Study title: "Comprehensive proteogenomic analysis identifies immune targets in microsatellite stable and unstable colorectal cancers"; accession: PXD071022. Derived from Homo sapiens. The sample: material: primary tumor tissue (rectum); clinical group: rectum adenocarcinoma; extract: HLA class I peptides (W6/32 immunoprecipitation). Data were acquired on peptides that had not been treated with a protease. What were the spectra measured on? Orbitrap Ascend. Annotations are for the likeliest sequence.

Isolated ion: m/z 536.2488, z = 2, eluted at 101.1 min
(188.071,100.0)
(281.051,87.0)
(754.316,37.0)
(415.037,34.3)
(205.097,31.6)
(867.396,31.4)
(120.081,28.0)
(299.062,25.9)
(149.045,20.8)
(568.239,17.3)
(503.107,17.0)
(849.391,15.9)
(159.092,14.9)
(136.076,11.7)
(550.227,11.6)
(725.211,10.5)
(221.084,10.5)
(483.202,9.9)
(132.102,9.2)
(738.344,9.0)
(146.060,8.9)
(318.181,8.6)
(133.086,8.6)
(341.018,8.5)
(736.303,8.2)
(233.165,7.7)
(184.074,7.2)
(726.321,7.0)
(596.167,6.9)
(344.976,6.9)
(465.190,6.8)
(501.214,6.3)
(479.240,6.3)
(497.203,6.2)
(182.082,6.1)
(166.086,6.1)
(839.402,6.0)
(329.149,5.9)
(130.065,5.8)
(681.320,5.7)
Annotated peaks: 205.097 [y1 +W] | 318.181 [y2 +L] | 497.203 [b4] | 568.239 [b5 +A] | 754.316 [b6 +W] | 867.396 [b7 +L] | 550.227 [b5-H2O] | 736.303 [b6-H2O] | 849.391 [b7-H2O] | 726.321 [a6] | 839.402 [a7] | 159.092 [Imm-W]
Peptide call: EEHTAWLW
Probability correct: 98%
Competing matches: none in contention
Elemental formula: C51H66N12O14
Calculated monoisotopic mass: 1070.4821 Da
Error: +0.8 ppm
Matched intensity: 29%
Cleavages seen: 4 of 7
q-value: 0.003
Precursor neutral mass: 1070.483 Da
Order not fixed by the main ion series: E1-T4